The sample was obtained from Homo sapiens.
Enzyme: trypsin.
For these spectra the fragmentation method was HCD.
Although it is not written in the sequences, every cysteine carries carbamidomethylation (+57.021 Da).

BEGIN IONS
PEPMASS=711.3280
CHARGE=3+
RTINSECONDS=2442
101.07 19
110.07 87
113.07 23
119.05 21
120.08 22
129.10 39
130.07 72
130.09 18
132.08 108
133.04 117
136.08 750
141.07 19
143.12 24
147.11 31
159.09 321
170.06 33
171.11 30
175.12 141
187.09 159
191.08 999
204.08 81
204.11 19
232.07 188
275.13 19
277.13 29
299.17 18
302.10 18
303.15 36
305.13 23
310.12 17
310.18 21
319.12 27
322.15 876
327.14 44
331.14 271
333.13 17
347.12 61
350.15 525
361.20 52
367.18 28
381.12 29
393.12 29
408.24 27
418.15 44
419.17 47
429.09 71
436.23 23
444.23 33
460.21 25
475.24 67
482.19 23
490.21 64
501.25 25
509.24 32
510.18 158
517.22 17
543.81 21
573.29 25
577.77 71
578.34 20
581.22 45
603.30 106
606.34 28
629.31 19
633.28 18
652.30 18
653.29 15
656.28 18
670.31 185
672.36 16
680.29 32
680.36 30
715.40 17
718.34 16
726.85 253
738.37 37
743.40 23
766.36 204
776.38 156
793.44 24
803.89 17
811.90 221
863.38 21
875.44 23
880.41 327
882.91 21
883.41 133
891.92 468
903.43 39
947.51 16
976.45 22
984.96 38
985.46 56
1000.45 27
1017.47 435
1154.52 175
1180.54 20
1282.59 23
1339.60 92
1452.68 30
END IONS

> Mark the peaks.
322.15: a2, 136.08: imm Y, 350.15: b2, 891.92: y14++, 1017.47: y7, 880.41: y6, 159.09: imm W, 331.14: int. CAV, 726.85: y11++, 811.90: y13++, 766.36: y5, 232.07: int. CA, 670.31: y10++, 1154.52: y8, 510.18: b3, 776.38: y12++, 175.12: y1, 883.41: y14-NH3++, 133.04: imm C(cam), 603.30: y4, 1339.60: y10, 110.07: imm H, 204.08: int. CA-CO, 577.77: y8++, 475.24: y3, 347.12: int. WC, 985.46: y15++ M+1, 361.20: y2, 581.22: b4, 418.15: int. WCA, 984.96: y15++, 444.23: int. CAVL, 680.29: b5, 509.24: y7++, 1452.68: y11, 171.11: int. AV, 319.12: int. WC-CO, 1000.45: y7-NH3, 460.21: int. GQHH, 143.12: int. AV-CO, 1282.59: y9, 436.23: int. LGQH, 482.19: a3, 976.45: y15-NH3++, 863.38: y6-NH3, 275.13: int. HH, 101.07: imm Q, 299.17: int. LGQ, 633.28: y9-NH3++, 517.22: int. WCAV, 718.34: y11-NH3++

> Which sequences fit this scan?
YWCAVLGQHHNYQNWR, probability 0.99

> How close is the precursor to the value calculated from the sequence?
The m/z calculates to 711.3271, so the error is +1.3 ppm.

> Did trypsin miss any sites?
Missed cleavages: none.

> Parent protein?
Lymphocyte antigen 6 complex locus protein G6f (LY6G6F, Q5SQ64), residues 104 to 119.